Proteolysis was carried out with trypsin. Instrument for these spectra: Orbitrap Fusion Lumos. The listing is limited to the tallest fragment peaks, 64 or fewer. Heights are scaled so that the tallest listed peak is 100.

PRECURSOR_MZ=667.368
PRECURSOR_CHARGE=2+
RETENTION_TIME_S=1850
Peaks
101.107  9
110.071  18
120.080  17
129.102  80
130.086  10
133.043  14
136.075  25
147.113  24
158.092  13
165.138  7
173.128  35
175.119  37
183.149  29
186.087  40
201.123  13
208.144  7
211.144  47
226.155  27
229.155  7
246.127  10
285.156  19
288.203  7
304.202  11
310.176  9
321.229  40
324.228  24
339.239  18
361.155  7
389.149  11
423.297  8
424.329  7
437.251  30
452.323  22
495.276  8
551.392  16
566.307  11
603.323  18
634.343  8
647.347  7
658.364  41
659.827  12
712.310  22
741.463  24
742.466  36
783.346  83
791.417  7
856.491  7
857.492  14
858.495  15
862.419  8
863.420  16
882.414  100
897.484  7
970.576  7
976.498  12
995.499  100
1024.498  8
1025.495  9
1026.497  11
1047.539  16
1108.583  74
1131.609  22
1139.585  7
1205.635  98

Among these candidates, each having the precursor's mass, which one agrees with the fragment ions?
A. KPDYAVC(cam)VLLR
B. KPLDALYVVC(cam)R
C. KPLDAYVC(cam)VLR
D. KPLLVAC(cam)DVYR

Candidate D, KPLLVAC(cam)DVYR. b and y ions with a match: 6 for A, 7 for B, 8 for C and 14 for D.

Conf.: very strong, 99%
Fragment matches: 175.119 = y1+, 437.251 = y3+, 712.310 = y5+, 783.346 = y6+, 882.414 = y7+, 995.499 = y8+, 1108.583 = y9+, 1205.635 = y10+, 603.323 = y10++, 226.155 = b2+, 339.239 = b3+, 452.323 = b4+, 551.392 = b5+, 897.484 = b8+, 158.092 = y1-NH3+, 208.144 = b2-H2O+, 321.229 = b3-H2O+, 101.107 = a1+, 424.329 = a4+, 658.364 = precursor-H2O++, 183.149 = internal PL-CO, 211.144 = internal PL, 324.228 = internal PLL, 423.297 = internal PLLV, 133.043 = Imm-C(cam), 136.075 = Imm-Y